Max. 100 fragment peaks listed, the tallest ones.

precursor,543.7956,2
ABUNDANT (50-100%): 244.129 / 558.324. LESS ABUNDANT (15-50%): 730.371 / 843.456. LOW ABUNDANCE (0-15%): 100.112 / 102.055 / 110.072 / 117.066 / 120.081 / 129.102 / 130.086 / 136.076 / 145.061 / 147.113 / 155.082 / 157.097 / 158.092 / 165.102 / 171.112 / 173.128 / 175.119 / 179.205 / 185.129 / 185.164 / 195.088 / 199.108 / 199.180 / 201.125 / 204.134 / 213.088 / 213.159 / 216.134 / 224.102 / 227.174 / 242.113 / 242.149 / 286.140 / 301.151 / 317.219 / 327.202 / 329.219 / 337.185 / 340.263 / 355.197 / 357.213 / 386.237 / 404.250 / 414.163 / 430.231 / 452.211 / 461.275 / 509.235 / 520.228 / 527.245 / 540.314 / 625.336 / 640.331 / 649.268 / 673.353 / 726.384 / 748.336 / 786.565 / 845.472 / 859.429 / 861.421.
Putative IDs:
1) SGVLGDPGSIGK	99%
Precursor mass error: +4.6 ppm | Intensity explained: 79% | Bond coverage: 10 of 11 | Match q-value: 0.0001 | From protein: Collagen alpha-2(IX) chain precursor (col9a2, Q1LXU2) | Residues: 198-209 | Neutral mass: 1085.577 Da | Order taken from the database: S1-G2
Fragment matches:
147.113 → y1
204.134 → y2
317.219 → y3
404.250 → y4
461.275 → y5
558.324 → y6
673.353 → y7
730.371 → y8
843.456 → y9
145.061 → b2
244.129 → b3
357.213 → b4
129.102 → y1-H2O
130.086 → y1-NH3
386.237 → y4-H2O
540.314 → y6-H2O
117.066 → a2
216.134 → a3
329.219 → a4
155.082 → PG internal
157.097 → GV internal
171.112 → LG internal
173.128 → SI-CO internal
185.164 → VL-CO internal
201.125 → SI internal
213.088 → DP internal
213.159 → VL internal
224.102 → PGS-H2O internal
242.113 → PGS internal
286.140 → LGD internal
327.202 → GVLG internal
355.197 → PGSI internal

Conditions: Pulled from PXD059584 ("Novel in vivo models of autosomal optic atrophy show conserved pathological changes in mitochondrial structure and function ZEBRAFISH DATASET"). Derived from Danio rerio. Experimental condition: material: larval heads. Digestion was done with trypsin. Tandem mass spectra were obtained on Q Exactive. Peaks come from MaxQuant's processed lists, in which most multiply charged fragments are given as 1+.